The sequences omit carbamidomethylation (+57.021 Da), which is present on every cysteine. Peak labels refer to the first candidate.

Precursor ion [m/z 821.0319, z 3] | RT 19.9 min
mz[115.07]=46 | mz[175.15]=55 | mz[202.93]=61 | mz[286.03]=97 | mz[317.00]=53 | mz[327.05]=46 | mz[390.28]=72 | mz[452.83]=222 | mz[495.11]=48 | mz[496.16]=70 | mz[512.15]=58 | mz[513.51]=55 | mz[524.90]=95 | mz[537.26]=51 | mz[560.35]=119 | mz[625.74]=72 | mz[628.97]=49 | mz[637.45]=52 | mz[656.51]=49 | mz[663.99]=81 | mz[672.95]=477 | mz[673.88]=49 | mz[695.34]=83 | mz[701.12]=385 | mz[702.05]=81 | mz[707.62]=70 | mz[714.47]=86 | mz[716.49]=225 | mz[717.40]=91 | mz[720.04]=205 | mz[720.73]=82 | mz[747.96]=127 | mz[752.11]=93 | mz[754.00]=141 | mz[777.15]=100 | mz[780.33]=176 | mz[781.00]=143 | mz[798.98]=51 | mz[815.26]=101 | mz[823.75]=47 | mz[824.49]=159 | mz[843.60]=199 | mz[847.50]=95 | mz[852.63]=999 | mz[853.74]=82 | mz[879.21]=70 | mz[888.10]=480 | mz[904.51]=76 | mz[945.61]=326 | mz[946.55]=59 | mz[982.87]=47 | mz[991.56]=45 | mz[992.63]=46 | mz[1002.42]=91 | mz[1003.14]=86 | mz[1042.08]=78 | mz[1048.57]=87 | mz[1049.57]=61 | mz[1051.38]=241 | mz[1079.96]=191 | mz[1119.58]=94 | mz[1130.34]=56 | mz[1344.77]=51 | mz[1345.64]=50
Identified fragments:
b2	202.93
b3-18	286.03
y3	390.28
y9^2+	452.83
y11^2+	524.90
y12^2+	560.35
y15-18^2+	663.99
y15^2+	672.95
y24^3+	701.12
y16^2+	716.49
y25^3+	720.04
y17^2+	752.11
y26^3+	754.00
y18^2+	780.33
b20-18^2+	798.98
y20-18^2+	843.60
y8	847.50
y20^2+	852.63
y21^2+	888.10
y9	904.51
y22^2+	945.61
y10	991.56
y23^2+ or a12	1002.42
y24-18^2+	1042.08
y11	1048.57
y11 isotope	1049.57
y24^2+	1051.38
y25^2+	1079.96
y12	1119.58
y26^2+	1130.34
y15	1344.77
y15 isotope	1345.64
Assignment: DSTGPNDAGSGASPGAAGSGPTSGDKSR
Conf.: 0.99
Not ruled out: -
PTMs: none | Formula: C95H153N33O44 | Error: -0.4 ppm | Explained intensity: 71% | Bond coverage: 16 of 27 | Source protein: Lipoprotein (BK022_19485, A0A1S1P2C3) | Residues: 36-63 | Measured neutral mass: 2460.074 Da

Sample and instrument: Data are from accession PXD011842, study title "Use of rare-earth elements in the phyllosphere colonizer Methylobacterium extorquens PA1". Species sampled: Methylorubrum extorquens PA1. Conditions of this sample: strain: PA1; material: bacterial cells; setting: in planta (Arabidopsis thaliana phyllosphere). Protease used: trypsin. Measured on Orbitrap Fusion (HCD). The fragment scans are low resolution (about ±0.5 m/z).